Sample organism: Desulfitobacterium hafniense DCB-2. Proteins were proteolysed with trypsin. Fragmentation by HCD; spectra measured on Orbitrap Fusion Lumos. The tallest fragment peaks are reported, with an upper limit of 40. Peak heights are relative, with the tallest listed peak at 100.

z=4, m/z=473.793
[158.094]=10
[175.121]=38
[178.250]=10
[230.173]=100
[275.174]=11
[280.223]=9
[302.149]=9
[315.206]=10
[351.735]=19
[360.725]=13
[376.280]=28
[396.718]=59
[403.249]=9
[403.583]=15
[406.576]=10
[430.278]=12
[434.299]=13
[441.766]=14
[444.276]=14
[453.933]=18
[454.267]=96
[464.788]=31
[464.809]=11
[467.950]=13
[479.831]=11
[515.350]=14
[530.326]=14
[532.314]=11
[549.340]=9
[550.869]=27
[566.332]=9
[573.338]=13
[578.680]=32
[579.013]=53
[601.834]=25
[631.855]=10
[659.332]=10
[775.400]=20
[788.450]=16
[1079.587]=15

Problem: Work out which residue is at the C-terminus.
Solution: It is lysine (K).

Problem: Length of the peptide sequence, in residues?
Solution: A total of 10 residues.

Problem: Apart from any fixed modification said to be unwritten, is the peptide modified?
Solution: Yes, the peptide bears a TMT 6/10/11-plex tag on the N-terminus, a TMT 6/10/11-plex tag on K8 and a TMT 6/10/11-plex tag on K10.

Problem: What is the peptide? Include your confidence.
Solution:
- (tmt)-YRQDAAQK(tmt)PK(tmt): confident

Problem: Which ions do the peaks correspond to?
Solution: 230.173 (whole tag), 275.174 (b2++), 376.280 (y1), 396.718 (b4++), 479.831 (y4++), 515.350 (y5++), 532.314 (b2-NH3), 549.340 (b2), 550.869 (y6++), 775.400 (b4-NH3)